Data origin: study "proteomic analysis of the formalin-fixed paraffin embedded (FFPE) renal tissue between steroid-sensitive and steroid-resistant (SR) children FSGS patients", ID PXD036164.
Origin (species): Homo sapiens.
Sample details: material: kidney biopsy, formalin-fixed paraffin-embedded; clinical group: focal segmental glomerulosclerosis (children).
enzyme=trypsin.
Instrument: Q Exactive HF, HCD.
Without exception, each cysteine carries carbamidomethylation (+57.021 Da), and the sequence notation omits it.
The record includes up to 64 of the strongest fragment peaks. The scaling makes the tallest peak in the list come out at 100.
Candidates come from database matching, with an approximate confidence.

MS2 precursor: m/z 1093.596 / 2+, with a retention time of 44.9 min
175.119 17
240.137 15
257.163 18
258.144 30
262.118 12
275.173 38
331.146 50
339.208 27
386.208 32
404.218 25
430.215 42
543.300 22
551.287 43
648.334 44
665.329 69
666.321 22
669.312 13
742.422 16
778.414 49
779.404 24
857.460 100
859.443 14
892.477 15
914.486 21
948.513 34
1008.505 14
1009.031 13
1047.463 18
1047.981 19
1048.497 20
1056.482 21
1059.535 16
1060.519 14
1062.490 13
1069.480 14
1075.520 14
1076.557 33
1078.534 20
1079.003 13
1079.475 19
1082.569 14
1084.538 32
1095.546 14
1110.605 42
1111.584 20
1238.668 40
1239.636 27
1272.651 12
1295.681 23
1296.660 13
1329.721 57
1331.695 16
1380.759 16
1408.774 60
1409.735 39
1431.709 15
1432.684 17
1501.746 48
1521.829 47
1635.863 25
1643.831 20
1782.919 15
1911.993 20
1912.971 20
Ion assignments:
275.173 y2 +QK
404.218 y3 +E
551.287 y4 +F
665.329 y5 +N
778.414 y6 +I
948.513 y8 +GI
1329.721 y12
1501.746 y14 +GD
331.146 b3 +AVC
430.215 b4 +V
543.300 b5 +L
742.422 b7 +K[Methyl]G
857.460 b8 +D
914.486 b9 +G
1110.605 b11 +PV
1238.668 b12 +Q
1295.681 b13 +G
648.334 b13²⁺
1408.774 b14 +I
1521.829 b15 +I
1911.993 b18 +NFE
257.163 y2-H2O
258.144 y2-NH3
386.208 y3-H2O
1059.535 y9-NH3
262.118 int(NF)
First choice: AVCVLK[Methyl]GDGPVQGIINFEQK (prob. 0.80); alternatively AVCVLKGD[Methyl]GPVQGIINFEQK (prob. 0.05)
The site of the modification is ambiguous.
Observed mass: 2185.177 Da